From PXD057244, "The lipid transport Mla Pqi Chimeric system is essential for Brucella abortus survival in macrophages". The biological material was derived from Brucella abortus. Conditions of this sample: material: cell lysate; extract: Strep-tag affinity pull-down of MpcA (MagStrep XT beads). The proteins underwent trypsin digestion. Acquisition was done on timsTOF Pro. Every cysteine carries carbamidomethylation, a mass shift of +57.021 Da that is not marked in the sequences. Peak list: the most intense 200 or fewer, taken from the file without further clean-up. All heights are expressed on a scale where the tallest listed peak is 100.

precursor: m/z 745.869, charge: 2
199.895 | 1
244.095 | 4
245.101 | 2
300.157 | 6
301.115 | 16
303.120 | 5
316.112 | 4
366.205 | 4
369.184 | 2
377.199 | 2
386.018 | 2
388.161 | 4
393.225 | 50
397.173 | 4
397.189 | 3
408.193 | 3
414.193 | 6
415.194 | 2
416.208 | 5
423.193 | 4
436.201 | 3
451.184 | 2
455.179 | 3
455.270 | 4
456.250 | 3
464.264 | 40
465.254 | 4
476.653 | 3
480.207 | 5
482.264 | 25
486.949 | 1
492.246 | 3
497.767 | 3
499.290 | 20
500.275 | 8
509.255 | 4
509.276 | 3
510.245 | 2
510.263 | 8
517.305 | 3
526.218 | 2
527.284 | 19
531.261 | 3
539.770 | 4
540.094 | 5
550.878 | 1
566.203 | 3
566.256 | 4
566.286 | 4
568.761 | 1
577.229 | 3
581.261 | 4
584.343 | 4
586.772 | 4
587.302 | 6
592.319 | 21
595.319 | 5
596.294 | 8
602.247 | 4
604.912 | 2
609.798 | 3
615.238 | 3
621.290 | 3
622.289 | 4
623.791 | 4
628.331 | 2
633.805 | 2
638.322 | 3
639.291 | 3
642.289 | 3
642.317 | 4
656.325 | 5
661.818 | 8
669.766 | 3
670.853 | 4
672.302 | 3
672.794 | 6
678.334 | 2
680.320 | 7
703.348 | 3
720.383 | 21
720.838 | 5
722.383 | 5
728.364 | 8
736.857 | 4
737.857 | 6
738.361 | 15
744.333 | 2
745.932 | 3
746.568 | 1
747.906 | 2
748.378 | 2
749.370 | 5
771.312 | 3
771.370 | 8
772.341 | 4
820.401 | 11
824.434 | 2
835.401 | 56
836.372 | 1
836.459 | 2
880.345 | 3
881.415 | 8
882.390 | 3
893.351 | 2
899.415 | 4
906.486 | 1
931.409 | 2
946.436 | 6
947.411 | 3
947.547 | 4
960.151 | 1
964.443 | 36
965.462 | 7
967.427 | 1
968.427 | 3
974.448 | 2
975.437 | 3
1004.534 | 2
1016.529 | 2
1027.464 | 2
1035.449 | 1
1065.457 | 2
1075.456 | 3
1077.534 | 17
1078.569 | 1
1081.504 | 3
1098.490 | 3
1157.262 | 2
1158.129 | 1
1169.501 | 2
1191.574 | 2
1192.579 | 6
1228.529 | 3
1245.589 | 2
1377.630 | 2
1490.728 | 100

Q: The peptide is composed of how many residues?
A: Its length is 13 residues.

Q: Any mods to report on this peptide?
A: The answer is no.

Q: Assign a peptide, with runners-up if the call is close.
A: LGENLEDQQAFAR (99%)

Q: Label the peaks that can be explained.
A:
- precursor, 1490.728
- y7, 835.401
- y3, 393.225
- y4, 464.264
- y8, 964.443
- y5, 592.319
- y6, 720.383
- a5, 499.290
- b5, 527.284
- y9, 1077.534
- GEN internal, 301.115
- y10^2, 596.294
- b5-NH3, 510.263
- b8-H2O, 881.415
- y12-H2O^2, 680.320
- b3, 300.157
- b4, 414.193
- y8-H2O, 946.436
- b6, 656.325
- b4-NH3, 397.173
- EN internal, 244.095
- b8, 899.415
- precursor-H2O^2, 736.857
- b6-NH3, 639.291
- b11-NH3, 1228.529
- b6-H2O, 638.322
- b8-NH3, 882.390
- b10, 1098.490
- y6-NH3, 703.348
- y8-NH3, 947.411
- b5-H2O, 509.276
- y10, 1191.574
- b4 iso1, 415.194
- y12, 1377.630
- b9, 1027.464
- b11, 1245.589
- a6, 628.331

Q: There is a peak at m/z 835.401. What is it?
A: mz=835.401; ion=y7; description=the last 7 residues (DQQAFAR), charge 1+

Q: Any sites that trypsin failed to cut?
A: Zero missed sites.

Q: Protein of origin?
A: Cobaltochelatase subunit CobT (BruAb1_1996, Q57AN6), residues 194 to 206.